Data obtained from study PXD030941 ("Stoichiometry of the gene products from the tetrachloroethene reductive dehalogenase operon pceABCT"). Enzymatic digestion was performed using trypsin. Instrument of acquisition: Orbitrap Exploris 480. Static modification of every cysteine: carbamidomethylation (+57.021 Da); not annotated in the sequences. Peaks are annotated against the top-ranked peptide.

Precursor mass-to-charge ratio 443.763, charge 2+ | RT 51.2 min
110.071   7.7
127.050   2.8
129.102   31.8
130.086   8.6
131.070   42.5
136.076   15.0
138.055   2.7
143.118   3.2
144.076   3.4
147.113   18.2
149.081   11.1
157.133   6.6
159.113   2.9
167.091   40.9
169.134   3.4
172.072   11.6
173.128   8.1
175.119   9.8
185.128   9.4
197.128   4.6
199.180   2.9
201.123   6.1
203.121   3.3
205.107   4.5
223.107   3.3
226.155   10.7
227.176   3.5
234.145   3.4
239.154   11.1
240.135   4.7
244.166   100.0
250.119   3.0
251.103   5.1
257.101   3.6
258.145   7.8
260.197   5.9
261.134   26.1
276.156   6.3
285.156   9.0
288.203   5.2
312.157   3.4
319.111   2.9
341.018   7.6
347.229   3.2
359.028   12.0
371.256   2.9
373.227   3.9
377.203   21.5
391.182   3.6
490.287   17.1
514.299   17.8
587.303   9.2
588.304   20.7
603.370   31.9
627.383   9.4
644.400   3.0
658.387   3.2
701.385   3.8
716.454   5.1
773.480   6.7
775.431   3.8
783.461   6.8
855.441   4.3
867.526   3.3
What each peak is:
175.119  y1 +R
288.203  y2 +L
514.299  y4 +PE
627.383  y5 +I
373.227  b3 +MKI
Candidates:
1) MKIPELR [80%]
Precursor neutral mass: 885.511 Da